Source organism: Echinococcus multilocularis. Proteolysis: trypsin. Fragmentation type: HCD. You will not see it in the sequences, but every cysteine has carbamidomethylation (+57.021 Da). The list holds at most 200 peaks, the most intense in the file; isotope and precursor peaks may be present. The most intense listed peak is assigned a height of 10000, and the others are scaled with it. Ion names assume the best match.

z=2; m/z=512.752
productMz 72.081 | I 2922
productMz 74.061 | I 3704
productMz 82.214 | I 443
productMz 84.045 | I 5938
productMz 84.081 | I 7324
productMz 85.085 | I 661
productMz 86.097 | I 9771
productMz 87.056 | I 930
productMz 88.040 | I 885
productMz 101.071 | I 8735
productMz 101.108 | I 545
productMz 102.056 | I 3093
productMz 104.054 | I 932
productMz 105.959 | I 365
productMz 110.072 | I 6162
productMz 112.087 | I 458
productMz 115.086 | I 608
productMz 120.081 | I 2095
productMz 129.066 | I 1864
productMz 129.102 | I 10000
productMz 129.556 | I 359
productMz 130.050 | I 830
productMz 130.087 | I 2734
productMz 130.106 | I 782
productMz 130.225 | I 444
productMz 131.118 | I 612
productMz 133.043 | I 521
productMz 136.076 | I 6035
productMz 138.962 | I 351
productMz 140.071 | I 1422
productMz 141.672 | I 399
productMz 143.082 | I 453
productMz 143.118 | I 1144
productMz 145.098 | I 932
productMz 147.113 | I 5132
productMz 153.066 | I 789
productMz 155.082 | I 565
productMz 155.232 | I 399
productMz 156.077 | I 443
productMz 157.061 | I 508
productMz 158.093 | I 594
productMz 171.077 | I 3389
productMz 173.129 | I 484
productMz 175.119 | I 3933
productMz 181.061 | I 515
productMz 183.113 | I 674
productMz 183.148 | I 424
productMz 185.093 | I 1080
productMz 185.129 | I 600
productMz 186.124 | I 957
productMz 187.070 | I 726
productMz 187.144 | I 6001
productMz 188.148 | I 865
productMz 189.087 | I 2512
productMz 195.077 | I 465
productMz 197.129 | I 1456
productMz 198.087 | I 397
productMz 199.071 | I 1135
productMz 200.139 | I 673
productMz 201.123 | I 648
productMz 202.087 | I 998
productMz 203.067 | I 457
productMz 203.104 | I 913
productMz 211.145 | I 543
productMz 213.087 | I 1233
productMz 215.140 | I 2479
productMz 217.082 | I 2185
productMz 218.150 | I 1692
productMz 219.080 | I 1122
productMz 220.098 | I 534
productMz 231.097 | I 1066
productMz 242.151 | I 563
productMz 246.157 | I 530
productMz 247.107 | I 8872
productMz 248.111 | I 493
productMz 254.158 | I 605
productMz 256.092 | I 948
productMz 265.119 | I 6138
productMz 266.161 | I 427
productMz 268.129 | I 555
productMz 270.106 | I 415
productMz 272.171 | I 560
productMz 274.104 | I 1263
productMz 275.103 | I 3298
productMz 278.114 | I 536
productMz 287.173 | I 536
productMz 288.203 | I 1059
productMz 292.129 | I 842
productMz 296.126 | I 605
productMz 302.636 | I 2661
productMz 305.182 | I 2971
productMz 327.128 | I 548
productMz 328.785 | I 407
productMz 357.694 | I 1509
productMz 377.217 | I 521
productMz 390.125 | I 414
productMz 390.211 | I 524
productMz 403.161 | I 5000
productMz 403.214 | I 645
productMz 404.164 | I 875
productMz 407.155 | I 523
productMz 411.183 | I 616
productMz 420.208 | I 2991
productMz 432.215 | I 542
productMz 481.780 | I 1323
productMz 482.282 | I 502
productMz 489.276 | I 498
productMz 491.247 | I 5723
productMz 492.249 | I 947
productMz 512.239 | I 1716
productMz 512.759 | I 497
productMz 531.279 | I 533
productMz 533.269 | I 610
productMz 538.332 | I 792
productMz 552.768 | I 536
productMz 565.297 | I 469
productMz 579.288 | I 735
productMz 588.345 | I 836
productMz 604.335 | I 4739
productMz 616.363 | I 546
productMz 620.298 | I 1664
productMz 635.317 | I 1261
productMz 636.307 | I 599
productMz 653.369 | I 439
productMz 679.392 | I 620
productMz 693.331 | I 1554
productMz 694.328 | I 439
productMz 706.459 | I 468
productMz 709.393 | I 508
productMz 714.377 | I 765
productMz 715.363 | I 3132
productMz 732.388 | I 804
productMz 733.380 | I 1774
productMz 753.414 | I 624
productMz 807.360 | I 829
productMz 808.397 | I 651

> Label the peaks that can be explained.
- 147.113: y1
- 218.150: y2
- 305.182: y3
- 420.208: y4
- 491.247: y5
- 604.335: y6
- 732.388: y7
- 807.360: b7
- 129.102: y1-18
- 130.087: y1-17
- 200.139: y2-18
- 201.123: y2-17
- 287.173: y3-18
- 714.377: y7-18
- 715.363: y7-17
- 357.694: y7-18(2+)
- 275.103: b2-18
- 403.161: b3-18
- 102.056: a1
- 265.119: a2
- 256.092: internal ADS-18
- 274.104: internal ADS
- 84.045: immonium E-18
- 84.081: immonium K-17
- 86.097: immonium L/I
- 88.040: immonium D
- 101.071: immonium Q
- 101.108: immonium K
- 136.076: immonium Y
- 85.085: immonium K-17+i
- 404.164: b3-18+i
- 492.249: y5+i

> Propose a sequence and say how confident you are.
EYQLADSAK [very strong, 99%]

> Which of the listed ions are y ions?
y1, y2, y3, y4, y5, y6 and y7.

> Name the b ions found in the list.
b7.

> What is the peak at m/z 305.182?
The signal at m/z 305.182 is annotated y3: the last 3 residues (SAK), charge 1+.